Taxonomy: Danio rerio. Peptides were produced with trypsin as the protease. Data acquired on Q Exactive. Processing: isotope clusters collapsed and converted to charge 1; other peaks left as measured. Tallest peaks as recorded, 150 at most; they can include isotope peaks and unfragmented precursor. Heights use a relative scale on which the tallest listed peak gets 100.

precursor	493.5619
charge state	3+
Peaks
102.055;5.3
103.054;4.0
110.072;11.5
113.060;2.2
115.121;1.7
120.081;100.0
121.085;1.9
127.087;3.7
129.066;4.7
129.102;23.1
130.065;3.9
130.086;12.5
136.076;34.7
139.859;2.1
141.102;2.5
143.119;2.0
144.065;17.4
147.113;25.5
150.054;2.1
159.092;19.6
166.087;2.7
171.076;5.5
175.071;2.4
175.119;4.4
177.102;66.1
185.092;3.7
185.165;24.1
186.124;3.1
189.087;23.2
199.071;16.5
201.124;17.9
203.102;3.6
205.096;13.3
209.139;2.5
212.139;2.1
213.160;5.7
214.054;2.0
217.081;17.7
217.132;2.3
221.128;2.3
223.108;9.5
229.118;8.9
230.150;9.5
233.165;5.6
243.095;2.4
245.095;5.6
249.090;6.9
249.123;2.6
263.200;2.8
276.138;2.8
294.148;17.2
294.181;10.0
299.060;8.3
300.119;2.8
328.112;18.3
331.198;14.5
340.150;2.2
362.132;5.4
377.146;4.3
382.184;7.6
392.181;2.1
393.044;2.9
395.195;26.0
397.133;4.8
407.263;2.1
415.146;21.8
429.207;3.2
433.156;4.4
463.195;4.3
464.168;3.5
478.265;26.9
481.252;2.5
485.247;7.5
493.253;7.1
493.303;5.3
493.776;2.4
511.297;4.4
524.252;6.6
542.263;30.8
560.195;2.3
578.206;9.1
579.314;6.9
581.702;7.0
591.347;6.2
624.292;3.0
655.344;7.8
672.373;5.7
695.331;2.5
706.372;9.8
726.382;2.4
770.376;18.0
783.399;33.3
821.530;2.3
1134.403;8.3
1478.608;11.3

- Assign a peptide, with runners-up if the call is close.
  DTESYLDLFTM(+15.99)K
Estimated confidence: 99%

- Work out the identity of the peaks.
  147.113 [y1]; 294.148 [y2]; 395.195 [y3]; 542.263 [y4]; 655.344 [y5]; 770.376 [y6]; 217.081 [b2]; 433.156 [b4]; 129.102 [y1-H2O]; 130.086 [y1-NH3]; 230.150 [y2-CH4SO]; 276.138 [y2-H2O]; 331.198 [y3-CH4SO]; 478.265 [y4-CH4SO]; 524.252 [y4-H2O]; 591.347 [y5-CH4SO]; 706.372 [y6-CH4SO]; 199.071 [b2-H2O]; 328.112 [b3-H2O]; 415.146 [b4-H2O]; 578.206 [b5-H2O]; 189.087 [a2]; 201.124 [internal LD-CO]; 221.128 [internal FT-CO]; 229.118 [internal LD]; 249.090 [internal TM(+15.99)]; 249.123 [internal FT]; 392.181 [internal YLD]; 102.055 [E immonium]; 120.081 [F immonium]; 136.076 [Y immonium]; 121.085 [F immonium isotope]

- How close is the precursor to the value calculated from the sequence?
  The deviation from the calculated m/z of 493.5622 is -0.5 ppm.

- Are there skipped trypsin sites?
  Count: 0.

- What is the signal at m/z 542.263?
  m/z 542.263 corresponds to y4, i.e. the last 4 residues (FTMK), charge 1+.